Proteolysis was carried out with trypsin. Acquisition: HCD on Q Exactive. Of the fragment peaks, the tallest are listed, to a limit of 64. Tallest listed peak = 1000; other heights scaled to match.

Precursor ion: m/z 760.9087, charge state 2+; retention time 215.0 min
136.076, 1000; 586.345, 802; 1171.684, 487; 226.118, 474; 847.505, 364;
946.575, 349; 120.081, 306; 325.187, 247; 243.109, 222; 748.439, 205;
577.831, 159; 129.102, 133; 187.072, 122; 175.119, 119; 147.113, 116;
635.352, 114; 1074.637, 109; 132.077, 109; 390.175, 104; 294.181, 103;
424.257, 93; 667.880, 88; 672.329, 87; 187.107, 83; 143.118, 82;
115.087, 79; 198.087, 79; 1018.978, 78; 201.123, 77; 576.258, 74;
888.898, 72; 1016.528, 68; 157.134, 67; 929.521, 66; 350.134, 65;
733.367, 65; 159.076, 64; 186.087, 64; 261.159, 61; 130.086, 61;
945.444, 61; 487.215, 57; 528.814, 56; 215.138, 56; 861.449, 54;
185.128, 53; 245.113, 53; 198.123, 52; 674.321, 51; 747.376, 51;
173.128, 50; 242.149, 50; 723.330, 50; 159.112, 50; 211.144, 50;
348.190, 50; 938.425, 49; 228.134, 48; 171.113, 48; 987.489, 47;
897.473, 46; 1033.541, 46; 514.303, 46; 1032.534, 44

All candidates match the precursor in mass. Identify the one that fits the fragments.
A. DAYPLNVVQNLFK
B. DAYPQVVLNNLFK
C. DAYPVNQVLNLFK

Selected: B, DAYPQVVLNNLFK. A count of matched b and y ions gives 12 for A, 14 for B and 8 for C.

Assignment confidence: high, 99%
Fragment ions: 136.076: immonium Y; 586.345: y10 2+; 1171.684: y10; 226.118: internal PQ; 847.505: y7; 946.575: y8; 120.081: immonium F; 325.187: internal PQV; 748.439: y6; 577.831: y10-NH3 2+; 129.102: y1-H2O; 187.072: b2; 147.113: y1; 635.352: y5; 1074.637: y9; 294.181: y2; 424.257: y7 2+; 667.880: y11 2+; 350.134: b3; 159.076: a2; 261.159: internal LF; 130.086: y1-NH3; 198.123: internal PQ-CO; 674.321: b6; 228.134: internal QV